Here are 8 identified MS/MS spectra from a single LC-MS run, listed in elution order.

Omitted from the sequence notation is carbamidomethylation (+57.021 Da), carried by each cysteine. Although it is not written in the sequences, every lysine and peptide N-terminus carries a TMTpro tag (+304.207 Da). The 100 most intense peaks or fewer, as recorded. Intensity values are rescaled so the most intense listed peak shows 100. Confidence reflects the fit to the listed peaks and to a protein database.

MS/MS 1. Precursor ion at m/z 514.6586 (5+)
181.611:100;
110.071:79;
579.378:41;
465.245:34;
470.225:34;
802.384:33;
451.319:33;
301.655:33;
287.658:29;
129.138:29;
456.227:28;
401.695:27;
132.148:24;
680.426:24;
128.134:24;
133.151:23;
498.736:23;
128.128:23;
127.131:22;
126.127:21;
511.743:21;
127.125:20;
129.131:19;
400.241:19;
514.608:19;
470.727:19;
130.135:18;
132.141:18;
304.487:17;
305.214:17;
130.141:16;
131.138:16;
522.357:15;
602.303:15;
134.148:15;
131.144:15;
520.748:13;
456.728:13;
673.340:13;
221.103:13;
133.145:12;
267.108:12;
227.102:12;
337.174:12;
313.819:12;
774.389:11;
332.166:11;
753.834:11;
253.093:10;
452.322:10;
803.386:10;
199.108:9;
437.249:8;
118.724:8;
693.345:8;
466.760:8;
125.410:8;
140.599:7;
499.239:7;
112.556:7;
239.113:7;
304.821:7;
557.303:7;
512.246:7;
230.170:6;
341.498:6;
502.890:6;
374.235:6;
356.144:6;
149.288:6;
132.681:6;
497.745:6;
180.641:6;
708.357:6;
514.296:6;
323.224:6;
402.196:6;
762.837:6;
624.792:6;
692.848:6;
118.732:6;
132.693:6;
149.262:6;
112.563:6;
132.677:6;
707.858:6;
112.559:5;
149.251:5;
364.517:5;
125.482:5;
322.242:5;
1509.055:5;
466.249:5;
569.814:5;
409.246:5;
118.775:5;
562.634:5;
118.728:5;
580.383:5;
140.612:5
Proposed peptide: CHAEHTPEEEIDHTGAK
ID confidence: confident
What each peak is: y1 = 451.319, y2 = 522.357, y3 = 579.378, y4 = 680.426, y5²⁺ = 409.246, y6²⁺ = 466.760, b1 = 465.245, b2 = 602.303, b2²⁺ = 301.655, b3 = 673.340, b3²⁺ = 337.174, b4 = 802.384, b4²⁺ = 401.695, b5²⁺ = 470.225, b5³⁺ = 313.819, b6²⁺ = 520.748, b10²⁺ = 762.837, y5-H2O²⁺ = 400.241, y10-H2O²⁺ = 707.858, y10-NH3²⁺ = 708.357, b6-H2O²⁺ = 511.743, b8-H2O²⁺ = 624.792, b10-H2O²⁺ = 753.834, a1 = 437.249, a4 = 774.389, int TP = 199.108, int HT-H2O = 221.103, int PE = 227.102, int HT = 239.113, int DH = 253.093, int EH = 267.108, int PEE = 356.144, H immonium = 110.071, tag ion = 305.214, reporter ion = 126.127, reporter ion = 127.125, reporter ion = 127.131, reporter ion = 128.128, reporter ion = 128.134, reporter ion = 129.131, reporter ion = 129.138, reporter ion = 130.135, reporter ion = 130.141, reporter ion = 131.138, reporter ion = 131.144, reporter ion = 132.141, reporter ion = 132.148, reporter ion = 133.145, reporter ion = 133.151, reporter ion = 134.148, b4²⁺ M+1 = 402.196, y1 M+1 = 452.322, b1 M+1 = 466.249, b5²⁺ M+1 = 470.727, b6-H2O²⁺ M+1 = 512.246, y3 M+1 = 580.383, b4 M+1 = 803.386

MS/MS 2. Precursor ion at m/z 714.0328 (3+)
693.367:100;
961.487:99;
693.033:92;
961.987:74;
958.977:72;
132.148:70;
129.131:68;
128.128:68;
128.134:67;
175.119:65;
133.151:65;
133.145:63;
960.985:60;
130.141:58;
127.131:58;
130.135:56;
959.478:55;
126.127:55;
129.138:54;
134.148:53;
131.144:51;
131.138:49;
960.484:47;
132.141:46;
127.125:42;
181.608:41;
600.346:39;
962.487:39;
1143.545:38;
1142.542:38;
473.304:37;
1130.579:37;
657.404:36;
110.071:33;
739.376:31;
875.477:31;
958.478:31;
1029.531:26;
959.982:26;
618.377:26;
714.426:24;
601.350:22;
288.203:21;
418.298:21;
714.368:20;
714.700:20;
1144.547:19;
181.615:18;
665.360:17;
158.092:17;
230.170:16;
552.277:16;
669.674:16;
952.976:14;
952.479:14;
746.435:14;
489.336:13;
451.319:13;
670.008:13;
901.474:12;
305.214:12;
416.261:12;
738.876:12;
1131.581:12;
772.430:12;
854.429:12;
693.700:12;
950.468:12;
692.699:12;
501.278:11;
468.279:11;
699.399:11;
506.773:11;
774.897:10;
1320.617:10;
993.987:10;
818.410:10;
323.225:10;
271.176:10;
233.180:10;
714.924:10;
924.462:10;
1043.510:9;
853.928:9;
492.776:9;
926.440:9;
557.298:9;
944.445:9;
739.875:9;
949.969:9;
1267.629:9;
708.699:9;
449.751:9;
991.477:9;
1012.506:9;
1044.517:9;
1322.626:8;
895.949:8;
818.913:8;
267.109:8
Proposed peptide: SCILRPGGSEDASAM(ox)LR
ID confidence: fairly confident
What each peak is: y1 = 175.119, y2 = 288.203, b2 = 552.277, b3 = 665.360, b11²⁺ = 738.876, y1-NH3 = 158.092, y2-NH3 = 271.176, y6-CH4SO = 600.346, y12-CH4SO = 1142.542, parent-CH4SO³⁺ = 692.699, tag ion = 305.214, reporter ion = 126.127, reporter ion = 127.125, reporter ion = 127.131, reporter ion = 128.128, reporter ion = 128.134, reporter ion = 129.131, reporter ion = 129.138, reporter ion = 130.135, reporter ion = 130.141, reporter ion = 131.138, reporter ion = 131.144, reporter ion = 132.141, reporter ion = 132.148, reporter ion = 133.145, reporter ion = 133.151, reporter ion = 134.148, y6-CH4SO M+1 = 601.350, y12-CH4SO M+1 = 1143.545, y12-CH4SO M+2 = 1144.547
Probably co-isolated: IAEQEHTQEDLQQLR, 3+, precursor 714.71. Ions: y3 = 416.261, b2 = 489.336, b3 = 618.377, y5 = 657.404, b4 = 746.435, y6 = 772.430, b5 = 875.477, y7 = 901.474, y8 = 1029.531, y9 = 1130.579, y10 = 1267.629

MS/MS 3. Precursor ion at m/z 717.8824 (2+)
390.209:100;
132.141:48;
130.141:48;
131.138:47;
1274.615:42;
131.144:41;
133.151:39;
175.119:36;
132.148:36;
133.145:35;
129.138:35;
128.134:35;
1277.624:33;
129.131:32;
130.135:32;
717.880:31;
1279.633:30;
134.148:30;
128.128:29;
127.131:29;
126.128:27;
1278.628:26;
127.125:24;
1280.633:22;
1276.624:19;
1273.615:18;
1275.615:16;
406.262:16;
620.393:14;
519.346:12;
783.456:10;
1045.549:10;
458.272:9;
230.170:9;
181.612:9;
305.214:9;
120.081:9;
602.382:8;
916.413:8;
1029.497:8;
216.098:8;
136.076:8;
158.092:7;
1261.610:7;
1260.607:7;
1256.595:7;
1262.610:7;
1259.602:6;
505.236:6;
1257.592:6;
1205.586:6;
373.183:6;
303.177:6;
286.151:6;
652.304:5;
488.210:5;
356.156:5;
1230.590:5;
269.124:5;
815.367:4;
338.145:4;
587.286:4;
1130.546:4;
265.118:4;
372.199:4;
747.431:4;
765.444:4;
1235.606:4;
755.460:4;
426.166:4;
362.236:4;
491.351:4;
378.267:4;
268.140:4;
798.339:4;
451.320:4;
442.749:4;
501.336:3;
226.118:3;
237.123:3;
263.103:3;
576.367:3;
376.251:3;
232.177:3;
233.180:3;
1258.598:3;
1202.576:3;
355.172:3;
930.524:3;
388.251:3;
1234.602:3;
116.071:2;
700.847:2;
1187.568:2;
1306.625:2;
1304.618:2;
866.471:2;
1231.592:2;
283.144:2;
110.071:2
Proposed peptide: TITYFDSQR
ID confidence: confident
What each peak is: y1 = 175.119, y2 = 303.177, y3 = 390.209, y4 = 505.236, y5 = 652.304, y6 = 815.367, y7 = 916.413, y8 = 1029.497, b1 = 406.262, b2 = 519.346, b3 = 620.393, b4 = 783.456, b5 = 930.524, b6 = 1045.549, y1-NH3 = 158.092, y2-NH3 = 286.151, y3-H2O = 372.199, y3-NH3 = 373.183, y4-NH3 = 488.210, y6-NH3 = 798.339, b2-H2O = 501.336, b3-H2O = 602.382, b4-H2O = 765.444, a1 = 378.267, a2 = 491.351, a4 = 755.460, parent²⁺ = 717.880, int SQ = 216.098, int TY-CO = 237.123, int FD = 263.103, int TY = 265.118, int YFD = 426.166, F immonium = 120.081, Y immonium = 136.076, tag ion = 305.214, reporter ion = 126.128, reporter ion = 127.125, reporter ion = 127.131, reporter ion = 128.128, reporter ion = 128.134, reporter ion = 129.131, reporter ion = 129.138, reporter ion = 130.135, reporter ion = 130.141, reporter ion = 131.138, reporter ion = 131.144, reporter ion = 132.141, reporter ion = 132.148, reporter ion = 133.145, reporter ion = 133.151, reporter ion = 134.148

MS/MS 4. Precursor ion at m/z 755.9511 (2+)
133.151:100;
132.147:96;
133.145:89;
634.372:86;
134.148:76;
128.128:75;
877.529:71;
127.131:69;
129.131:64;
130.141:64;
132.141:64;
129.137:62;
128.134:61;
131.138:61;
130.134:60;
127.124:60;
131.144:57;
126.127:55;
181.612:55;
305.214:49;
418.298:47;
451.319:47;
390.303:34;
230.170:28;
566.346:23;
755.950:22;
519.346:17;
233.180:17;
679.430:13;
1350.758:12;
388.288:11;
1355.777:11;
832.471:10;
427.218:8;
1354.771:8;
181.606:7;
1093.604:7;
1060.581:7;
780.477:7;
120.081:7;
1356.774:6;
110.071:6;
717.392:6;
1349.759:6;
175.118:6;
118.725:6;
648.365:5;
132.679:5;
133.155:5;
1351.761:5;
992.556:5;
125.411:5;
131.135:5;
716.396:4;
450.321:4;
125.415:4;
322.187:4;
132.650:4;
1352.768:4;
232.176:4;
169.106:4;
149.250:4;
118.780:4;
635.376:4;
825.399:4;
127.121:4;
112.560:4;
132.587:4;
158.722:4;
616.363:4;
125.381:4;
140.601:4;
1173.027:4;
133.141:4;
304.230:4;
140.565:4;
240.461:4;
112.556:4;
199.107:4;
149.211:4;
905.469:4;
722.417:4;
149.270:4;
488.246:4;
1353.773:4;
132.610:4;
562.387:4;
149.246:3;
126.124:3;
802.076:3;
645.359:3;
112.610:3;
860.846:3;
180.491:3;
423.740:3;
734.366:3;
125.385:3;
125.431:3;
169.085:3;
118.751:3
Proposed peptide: ITDPTIDK
ID confidence: confident
What each peak is: y1 = 451.319, y2 = 566.346, y3 = 679.430, y4 = 780.477, y5 = 877.529, y6 = 992.556, y7 = 1093.604, b1 = 418.298, b2 = 519.346, b3 = 634.372, b5 = 832.471, b7 = 1060.581, b3-H2O = 616.363, a1 = 390.303, parent²⁺ = 755.950, int PT = 199.107, int DPTI = 427.218, tag ion = 305.214, reporter ion = 126.124, reporter ion = 126.127, reporter ion = 127.121, reporter ion = 127.124, reporter ion = 127.131, reporter ion = 128.128, reporter ion = 128.134, reporter ion = 129.131, reporter ion = 129.137, reporter ion = 130.134, reporter ion = 130.141, reporter ion = 131.135, reporter ion = 131.138, reporter ion = 131.144, reporter ion = 132.141, reporter ion = 132.147, reporter ion = 133.141, reporter ion = 133.145, reporter ion = 133.151, reporter ion = 133.155, reporter ion = 134.148, b3 M+1 = 635.376

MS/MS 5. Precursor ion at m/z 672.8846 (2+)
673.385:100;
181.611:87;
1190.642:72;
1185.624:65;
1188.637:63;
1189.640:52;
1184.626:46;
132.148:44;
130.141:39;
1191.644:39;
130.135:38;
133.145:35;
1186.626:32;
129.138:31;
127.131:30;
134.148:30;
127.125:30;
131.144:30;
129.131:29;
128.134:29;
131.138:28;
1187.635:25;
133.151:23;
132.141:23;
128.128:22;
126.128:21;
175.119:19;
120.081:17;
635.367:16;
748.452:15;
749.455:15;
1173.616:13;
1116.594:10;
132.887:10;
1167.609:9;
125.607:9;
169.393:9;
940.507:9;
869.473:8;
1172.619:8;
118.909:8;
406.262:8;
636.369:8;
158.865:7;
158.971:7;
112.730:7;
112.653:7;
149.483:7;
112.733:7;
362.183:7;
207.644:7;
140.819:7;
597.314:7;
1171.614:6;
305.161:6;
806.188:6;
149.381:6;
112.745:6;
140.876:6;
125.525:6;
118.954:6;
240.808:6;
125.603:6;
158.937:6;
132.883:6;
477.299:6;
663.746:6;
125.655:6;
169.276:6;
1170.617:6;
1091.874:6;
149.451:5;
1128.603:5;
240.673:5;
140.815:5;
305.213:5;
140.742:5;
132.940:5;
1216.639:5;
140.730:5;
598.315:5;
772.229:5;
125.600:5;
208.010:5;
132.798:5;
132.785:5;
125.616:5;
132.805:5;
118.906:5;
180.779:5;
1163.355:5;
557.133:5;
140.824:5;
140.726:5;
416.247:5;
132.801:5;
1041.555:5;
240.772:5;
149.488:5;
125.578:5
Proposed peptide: TASALFAGFR
ID confidence: fairly confident
What each peak is: y1 = 175.119, y5 = 597.314, b1 = 406.262, b2 = 477.299, b4 = 635.367, b5 = 748.452, y2-NH3 = 305.161, y3-NH3 = 362.183, F immonium = 120.081, tag ion = 305.213, reporter ion = 126.128, reporter ion = 127.125, reporter ion = 127.131, reporter ion = 128.128, reporter ion = 128.134, reporter ion = 129.131, reporter ion = 129.138, reporter ion = 130.135, reporter ion = 130.141, reporter ion = 131.138, reporter ion = 131.144, reporter ion = 132.141, reporter ion = 132.148, reporter ion = 133.145, reporter ion = 133.151, reporter ion = 134.148, y5 M+1 = 598.315, b4 M+1 = 636.369, b5 M+1 = 749.455

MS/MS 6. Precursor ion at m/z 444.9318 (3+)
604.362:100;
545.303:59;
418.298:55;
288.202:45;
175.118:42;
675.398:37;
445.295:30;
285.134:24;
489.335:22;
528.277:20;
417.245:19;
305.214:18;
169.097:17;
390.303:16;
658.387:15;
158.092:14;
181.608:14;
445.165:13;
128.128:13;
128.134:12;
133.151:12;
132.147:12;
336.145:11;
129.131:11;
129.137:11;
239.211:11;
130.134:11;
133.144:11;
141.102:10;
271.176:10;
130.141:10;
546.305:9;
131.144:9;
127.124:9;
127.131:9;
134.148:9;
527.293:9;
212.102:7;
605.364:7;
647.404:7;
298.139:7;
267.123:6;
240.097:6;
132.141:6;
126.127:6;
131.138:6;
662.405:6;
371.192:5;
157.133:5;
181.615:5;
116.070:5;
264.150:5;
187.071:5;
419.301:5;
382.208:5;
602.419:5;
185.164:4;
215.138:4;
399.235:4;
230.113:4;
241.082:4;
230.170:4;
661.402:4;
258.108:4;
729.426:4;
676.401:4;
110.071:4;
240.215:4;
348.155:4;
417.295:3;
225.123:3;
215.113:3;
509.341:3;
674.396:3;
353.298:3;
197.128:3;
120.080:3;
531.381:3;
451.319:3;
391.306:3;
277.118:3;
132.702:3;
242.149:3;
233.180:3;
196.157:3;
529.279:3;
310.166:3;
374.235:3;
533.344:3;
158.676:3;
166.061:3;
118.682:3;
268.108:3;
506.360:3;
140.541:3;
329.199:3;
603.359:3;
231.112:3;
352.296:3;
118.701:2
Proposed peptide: LADALQELR
ID confidence: confident
What each peak is: y1 = 175.118, y2 = 288.202, y3 = 417.245, y4 = 545.303, y5 = 658.387, y6 = 729.426, b1 = 418.298, b2 = 489.335, b3 = 604.362, b4 = 675.398, y1-NH3 = 158.092, y2-NH3 = 271.176, y3-H2O = 399.235, y4-H2O = 527.293, y4-NH3 = 528.277, y4-H2O²⁺ = 264.150, a1 = 390.303, a4 = 647.404, int AD = 187.071, int QE-CO = 230.113, int QE-H2O = 240.097, int LQ = 242.149, int QE = 258.108, int LQE = 371.192, tag ion = 305.214, reporter ion = 126.127, reporter ion = 127.124, reporter ion = 127.131, reporter ion = 128.128, reporter ion = 128.134, reporter ion = 129.131, reporter ion = 129.137, reporter ion = 130.134, reporter ion = 130.141, reporter ion = 131.138, reporter ion = 131.144, reporter ion = 132.141, reporter ion = 132.147, reporter ion = 133.144, reporter ion = 133.151, reporter ion = 134.148, a1 M+1 = 391.306, b1 M+1 = 419.301, y4-NH3 M+1 = 529.279, y4 M+1 = 546.305, b3 M+1 = 605.364, b4 M+1 = 676.401

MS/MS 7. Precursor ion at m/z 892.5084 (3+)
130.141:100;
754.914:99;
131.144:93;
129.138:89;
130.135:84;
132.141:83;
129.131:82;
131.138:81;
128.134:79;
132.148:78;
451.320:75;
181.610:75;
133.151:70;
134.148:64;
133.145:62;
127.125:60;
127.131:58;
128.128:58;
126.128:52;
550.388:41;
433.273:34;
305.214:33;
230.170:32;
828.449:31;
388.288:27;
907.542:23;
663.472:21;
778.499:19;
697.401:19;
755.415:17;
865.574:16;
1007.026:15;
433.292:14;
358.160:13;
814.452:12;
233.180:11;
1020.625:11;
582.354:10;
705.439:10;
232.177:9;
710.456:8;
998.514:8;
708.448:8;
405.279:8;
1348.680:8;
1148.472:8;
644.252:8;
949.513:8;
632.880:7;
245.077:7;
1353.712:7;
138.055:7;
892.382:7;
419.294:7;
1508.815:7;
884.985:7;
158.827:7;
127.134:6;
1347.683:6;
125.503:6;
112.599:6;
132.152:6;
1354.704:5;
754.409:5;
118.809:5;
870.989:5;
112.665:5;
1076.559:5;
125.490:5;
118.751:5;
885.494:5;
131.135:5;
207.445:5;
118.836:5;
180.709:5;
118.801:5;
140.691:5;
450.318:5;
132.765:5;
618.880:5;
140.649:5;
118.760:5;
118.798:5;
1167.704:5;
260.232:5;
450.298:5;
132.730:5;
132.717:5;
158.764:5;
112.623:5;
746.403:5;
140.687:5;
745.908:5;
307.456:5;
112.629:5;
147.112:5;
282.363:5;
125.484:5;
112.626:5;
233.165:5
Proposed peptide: QKPSNTEDFIEDIVK
ID confidence: confident
What each peak is: y1 = 451.320, y2 = 550.388, y3 = 663.472, y4 = 778.499, y5 = 907.542, y6 = 1020.625, y7 = 1167.704, b1 = 433.273, b2 = 865.574, b2²⁺ = 433.292, b5²⁺ = 582.354, b6²⁺ = 632.880, b7²⁺ = 697.401, b8 = 1508.815, b8²⁺ = 754.914, b9²⁺ = 828.449, b10²⁺ = 884.985, b11²⁺ = 949.513, b12²⁺ = 1007.026, b8-H2O²⁺ = 745.908, b8-NH3²⁺ = 746.403, b12-NH3²⁺ = 998.514, a1 = 405.279, int ED = 245.077, int IED = 358.160, int PSNTED = 644.252, tag ion = 305.214, reporter ion = 126.128, reporter ion = 127.125, reporter ion = 127.131, reporter ion = 127.134, reporter ion = 128.128, reporter ion = 128.134, reporter ion = 129.131, reporter ion = 129.138, reporter ion = 130.135, reporter ion = 130.141, reporter ion = 131.135, reporter ion = 131.138, reporter ion = 131.144, reporter ion = 132.141, reporter ion = 132.148, reporter ion = 132.152, reporter ion = 133.145, reporter ion = 133.151, reporter ion = 134.148, b8²⁺ M+1 = 755.415, b10²⁺ M+1 = 885.494

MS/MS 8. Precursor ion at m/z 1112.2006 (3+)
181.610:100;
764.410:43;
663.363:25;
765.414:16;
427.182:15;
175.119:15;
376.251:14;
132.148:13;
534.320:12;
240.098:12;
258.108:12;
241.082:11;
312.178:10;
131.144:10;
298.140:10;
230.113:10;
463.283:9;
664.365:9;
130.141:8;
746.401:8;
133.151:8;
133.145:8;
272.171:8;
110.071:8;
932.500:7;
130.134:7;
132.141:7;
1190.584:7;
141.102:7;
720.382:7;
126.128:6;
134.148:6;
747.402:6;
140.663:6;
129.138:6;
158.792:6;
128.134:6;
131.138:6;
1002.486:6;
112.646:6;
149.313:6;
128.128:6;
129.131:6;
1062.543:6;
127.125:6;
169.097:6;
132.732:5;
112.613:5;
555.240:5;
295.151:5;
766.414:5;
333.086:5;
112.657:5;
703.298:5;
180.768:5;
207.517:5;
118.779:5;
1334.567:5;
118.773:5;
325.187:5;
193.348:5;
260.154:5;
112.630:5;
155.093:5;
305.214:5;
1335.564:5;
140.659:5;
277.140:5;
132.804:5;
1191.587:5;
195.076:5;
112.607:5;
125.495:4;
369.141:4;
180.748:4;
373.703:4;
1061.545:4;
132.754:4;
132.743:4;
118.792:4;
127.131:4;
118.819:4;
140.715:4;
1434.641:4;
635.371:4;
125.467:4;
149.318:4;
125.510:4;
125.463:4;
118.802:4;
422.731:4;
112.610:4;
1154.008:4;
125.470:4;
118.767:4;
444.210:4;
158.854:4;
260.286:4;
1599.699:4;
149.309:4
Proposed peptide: ASAETPAEEQELLTQVCGDVLSTCEHR
ID confidence: fairly confident
What each peak is: y1 = 175.119, y2 = 312.178, b1 = 376.251, b2 = 463.283, b3 = 534.320, b4 = 663.363, b5 = 764.410, b7 = 932.500, b8 = 1061.545, b9 = 1190.584, y2-NH3 = 295.151, b5-H2O = 746.401, a4 = 635.371, int PAE = 298.140, int CGD = 333.086, int PAEE = 427.182, int PAEEQ = 555.240, H immonium = 110.071, tag ion = 305.214, reporter ion = 126.128, reporter ion = 127.125, reporter ion = 127.131, reporter ion = 128.128, reporter ion = 128.134, reporter ion = 129.131, reporter ion = 129.138, reporter ion = 130.134, reporter ion = 130.141, reporter ion = 131.138, reporter ion = 131.144, reporter ion = 132.141, reporter ion = 132.148, reporter ion = 133.145, reporter ion = 133.151, reporter ion = 134.148, b4 M+1 = 664.365, b5-H2O M+1 = 747.402, b5 M+1 = 765.414, b5 M+2 = 766.414, b8 M+1 = 1062.543, b9 M+1 = 1191.587

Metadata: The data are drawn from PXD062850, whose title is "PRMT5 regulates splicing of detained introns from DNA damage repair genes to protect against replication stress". Source species: Homo sapiens. Sample details: material: Merkel cell carcinoma cells. The proteins had been digested by trypsin. Recorded with HCD fragmentation (instrument: Orbitrap Eclipse).